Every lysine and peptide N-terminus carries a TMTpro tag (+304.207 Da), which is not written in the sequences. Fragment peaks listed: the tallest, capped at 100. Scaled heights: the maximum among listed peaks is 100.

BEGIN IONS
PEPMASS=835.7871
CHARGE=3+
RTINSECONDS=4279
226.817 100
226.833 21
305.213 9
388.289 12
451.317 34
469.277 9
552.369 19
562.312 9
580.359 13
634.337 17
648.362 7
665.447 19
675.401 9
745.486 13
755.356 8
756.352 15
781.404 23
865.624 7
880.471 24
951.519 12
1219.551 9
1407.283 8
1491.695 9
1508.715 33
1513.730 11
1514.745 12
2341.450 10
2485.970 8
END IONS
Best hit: EEAFVATGTPTDGM[+15.9949]ILTK (confidence 90%)
Mods: oxidation on M14; Chemical formula: C98[13C]14H183N21[15N]4O36S; Error: +2.6 ppm; Share of listed intensity explained: 34%; Cleavages seen: 8 of 17; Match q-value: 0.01; Protein: 30S ribosomal protein S1 (B9G79_12765, A0A1Z3NA98); Protein positions: 51-68; Measured neutral mass: 2504.339 Da; Residues whose order the peaks leave open: E1-A3, T7-T9, P10-I15
What each peak is:
* 451.317 = y1
* 880.471 = b5
* 781.404 = b4
* 665.447 = y3
* 552.369 = y2
* 634.337 = b3
* 951.519 = b6
* 305.213 = tag ion
* 648.362 = y9^2

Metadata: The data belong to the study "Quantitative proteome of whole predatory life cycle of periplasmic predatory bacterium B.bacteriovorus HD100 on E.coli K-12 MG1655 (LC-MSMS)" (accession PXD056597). In terms of species, the sample is from Bdellovibrio bacteriovorus HD100. Sample conditions: strain: HD100 and K-12 MG1655; material: cell pellet; genotype: wild type; medium: Ca/HEPES buffer. Proteolysis: trypsin. What were the spectra measured on? Orbitrap Fusion Lumos.